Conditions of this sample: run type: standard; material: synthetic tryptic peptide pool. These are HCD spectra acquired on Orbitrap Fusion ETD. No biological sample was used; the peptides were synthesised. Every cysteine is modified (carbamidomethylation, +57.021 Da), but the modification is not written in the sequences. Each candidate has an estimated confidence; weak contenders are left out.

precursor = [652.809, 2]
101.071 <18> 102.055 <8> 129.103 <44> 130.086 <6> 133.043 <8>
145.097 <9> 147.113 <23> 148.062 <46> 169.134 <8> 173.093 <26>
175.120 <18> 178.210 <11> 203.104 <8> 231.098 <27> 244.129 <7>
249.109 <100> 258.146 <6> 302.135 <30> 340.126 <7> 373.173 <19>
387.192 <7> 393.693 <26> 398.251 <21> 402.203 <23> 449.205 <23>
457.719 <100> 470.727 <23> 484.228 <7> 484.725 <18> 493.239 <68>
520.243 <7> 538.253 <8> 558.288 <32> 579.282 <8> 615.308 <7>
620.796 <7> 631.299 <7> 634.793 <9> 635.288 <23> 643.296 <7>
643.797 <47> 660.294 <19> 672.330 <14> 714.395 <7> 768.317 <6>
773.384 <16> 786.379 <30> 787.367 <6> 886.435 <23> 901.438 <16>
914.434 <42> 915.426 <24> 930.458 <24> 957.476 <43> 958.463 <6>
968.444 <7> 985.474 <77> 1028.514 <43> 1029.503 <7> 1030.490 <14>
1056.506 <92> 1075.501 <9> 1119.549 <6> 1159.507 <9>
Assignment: RQLCGGNQAATE
Probability: 0.99
Could also be: -
Modified residues: only the fixed ones
Share of listed intensity explained: 73%
Bond coverage: 9 of 11
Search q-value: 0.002
Specificity: one end was not made by the enzyme
Stretches of unproven order: R1-L3
Interpreted peaks:
imm Q 101.071
imm E 102.055
imm C(cam) 133.043
internal AT-CO 145.097
y1 148.062
internal AT 173.093
y2-H2O 231.098
internal AAT 244.129
y2 249.109
y3-H2O 302.135
y4-H2O 373.173
b7(2+) 393.693
b3 398.251
b8-NH3(2+) 449.205
b8(2+) 457.719
b9-H2O(2+) 484.228
b9-NH3(2+) 484.725
b9(2+) 493.239
b10-NH3(2+) 520.243
b4 558.288
b11(2+) 579.282
b5 615.308
parent-H2O(2+) 643.797
b6 672.330
b7 786.379
a8 886.435
b8 914.434
b8+i 915.426
a9 957.476
b9-NH3 968.444
b9 985.474
a10 1028.514
a10+i 1029.503
b10 1056.506